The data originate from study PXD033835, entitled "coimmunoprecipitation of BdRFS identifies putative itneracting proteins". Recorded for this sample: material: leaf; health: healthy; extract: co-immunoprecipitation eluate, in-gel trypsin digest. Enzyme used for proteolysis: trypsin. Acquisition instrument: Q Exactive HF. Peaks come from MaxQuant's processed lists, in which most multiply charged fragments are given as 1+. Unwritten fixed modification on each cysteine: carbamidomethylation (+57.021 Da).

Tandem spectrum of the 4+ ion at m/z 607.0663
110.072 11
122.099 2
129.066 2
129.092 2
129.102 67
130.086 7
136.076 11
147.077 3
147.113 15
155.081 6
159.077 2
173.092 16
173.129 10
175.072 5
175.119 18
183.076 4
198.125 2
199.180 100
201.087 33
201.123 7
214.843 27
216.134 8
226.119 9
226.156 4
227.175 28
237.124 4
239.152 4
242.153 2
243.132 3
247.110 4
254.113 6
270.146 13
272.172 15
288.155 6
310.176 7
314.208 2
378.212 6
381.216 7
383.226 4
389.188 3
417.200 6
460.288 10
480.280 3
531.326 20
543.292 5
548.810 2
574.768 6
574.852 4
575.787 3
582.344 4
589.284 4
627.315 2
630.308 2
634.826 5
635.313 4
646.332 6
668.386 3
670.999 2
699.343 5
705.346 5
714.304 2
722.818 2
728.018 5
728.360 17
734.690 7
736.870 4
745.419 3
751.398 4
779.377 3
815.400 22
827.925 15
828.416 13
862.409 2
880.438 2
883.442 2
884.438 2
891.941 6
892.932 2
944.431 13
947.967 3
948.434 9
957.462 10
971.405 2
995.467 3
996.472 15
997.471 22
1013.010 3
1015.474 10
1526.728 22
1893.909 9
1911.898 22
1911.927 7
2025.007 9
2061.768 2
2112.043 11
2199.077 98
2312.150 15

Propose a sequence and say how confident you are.
IISSIEQKEEGRGNESHAATIR (secure)

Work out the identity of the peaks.
175.119 (y1), 460.288 (y4), 531.326 (y5), 668.386 (y6), 378.212 (y7²⁺), 634.826 (y12²⁺), 699.343 (y13²⁺), 1526.728 (y14), 827.925 (y15²⁺), 891.941 (y16²⁺), 1911.927 (y17), 2025.007 (y18), 1013.010 (y18²⁺), 2112.043 (y19), 2199.077 (y20), 2312.150 (y21), 227.175 (b2), 314.208 (b3), 947.967 (b17²⁺), 1893.909 (y17-H2O), 383.226 (b4-H2O), 199.180 (a2), 147.077 (internal SS-CO), 155.081 (internal AT-H2O), 173.092 (internal AT), 173.129 (internal IS-CO), 175.072 (internal SS), 201.123 (internal IS), 243.132 (internal IE), 270.146 (internal ISS-H2O), 288.155 (internal ISS), 417.200 (internal SSIE), 110.072 (imm H)

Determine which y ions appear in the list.
y1, y4, y5, y6, y7, y12, y13, y14, y15, y16, y17, y18, y19, y20 and y21.

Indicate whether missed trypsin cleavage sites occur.
Number missed: 2, directly after K8 and R12.

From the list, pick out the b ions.
b2, b3 and b17.